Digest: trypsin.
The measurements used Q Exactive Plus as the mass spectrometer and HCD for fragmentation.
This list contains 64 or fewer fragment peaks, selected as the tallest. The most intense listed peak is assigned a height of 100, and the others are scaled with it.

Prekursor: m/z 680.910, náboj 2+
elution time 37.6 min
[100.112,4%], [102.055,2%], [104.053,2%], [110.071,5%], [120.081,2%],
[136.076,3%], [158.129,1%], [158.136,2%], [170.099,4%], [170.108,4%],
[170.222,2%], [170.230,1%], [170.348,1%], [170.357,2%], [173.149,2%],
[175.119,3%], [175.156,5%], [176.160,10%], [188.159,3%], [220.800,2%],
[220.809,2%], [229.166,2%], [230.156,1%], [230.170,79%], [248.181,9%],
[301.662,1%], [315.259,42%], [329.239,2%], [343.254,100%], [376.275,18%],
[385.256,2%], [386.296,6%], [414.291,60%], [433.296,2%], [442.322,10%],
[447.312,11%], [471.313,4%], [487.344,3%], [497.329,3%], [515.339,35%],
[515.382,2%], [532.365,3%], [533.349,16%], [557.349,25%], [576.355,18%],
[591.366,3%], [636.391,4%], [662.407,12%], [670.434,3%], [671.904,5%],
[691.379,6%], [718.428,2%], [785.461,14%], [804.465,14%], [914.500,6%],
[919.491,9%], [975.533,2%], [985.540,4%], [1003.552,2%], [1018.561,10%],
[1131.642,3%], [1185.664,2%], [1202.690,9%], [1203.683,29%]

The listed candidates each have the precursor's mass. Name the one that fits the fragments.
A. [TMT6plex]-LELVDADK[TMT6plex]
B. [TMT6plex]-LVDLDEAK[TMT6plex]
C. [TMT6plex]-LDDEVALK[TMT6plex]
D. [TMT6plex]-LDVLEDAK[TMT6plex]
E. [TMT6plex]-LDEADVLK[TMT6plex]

The answer is [TMT6plex]-LVDLDEAK[TMT6plex], option B.

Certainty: 0.99
Fragment ions: 102.055: imm E, 230.170: tag ion, 315.259: a1, 343.254: b1, 376.275: y1, 442.322: b2, 447.312: y2, 557.349: b3, 576.355: y3, 670.434: b4, 671.904: p-H2O++, 691.379: y4, 785.461: b5, 804.465: y5, 914.500: b6, 919.491: y6, 985.540: b7, 1018.561: y7